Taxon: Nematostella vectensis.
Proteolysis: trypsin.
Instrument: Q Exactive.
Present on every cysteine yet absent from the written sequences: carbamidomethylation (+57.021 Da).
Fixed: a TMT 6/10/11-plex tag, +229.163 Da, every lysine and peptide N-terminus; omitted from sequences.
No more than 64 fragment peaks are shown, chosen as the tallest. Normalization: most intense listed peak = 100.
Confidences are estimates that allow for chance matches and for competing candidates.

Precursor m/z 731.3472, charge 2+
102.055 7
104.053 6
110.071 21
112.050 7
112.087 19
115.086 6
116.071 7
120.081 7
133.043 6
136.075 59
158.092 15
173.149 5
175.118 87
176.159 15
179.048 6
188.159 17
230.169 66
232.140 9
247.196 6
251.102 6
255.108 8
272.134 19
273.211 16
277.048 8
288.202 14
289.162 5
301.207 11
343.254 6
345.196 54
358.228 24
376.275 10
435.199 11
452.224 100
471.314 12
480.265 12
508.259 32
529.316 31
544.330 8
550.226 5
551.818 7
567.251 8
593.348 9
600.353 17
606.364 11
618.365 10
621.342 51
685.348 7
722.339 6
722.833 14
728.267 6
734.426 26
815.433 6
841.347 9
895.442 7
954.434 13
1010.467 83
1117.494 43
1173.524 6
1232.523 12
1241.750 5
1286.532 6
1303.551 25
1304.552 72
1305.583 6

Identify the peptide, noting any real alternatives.
AGNVM(+15.99)YEYGGR (confidence 90%)

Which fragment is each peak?
452.22 → y4
175.12 → y1
1010.47 → b7
230.17 → whole tag
136.08 → imm Y
358.23 → b2
272.13 → y3-NH3
112.09 → imm R-NH3
273.21 → a1
158.09 → y1-NH3
722.83 → p-NH3 2+
435.20 → y4-NH3
301.21 → b1
232.14 → y2
102.06 → imm E
104.05 → imm M
722.34 → p-H2O 2+
289.16 → y3

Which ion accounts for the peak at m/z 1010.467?
m/z 1010.467 corresponds to b7, i.e. the first 7 residues (AGNVMYE), charge 1+.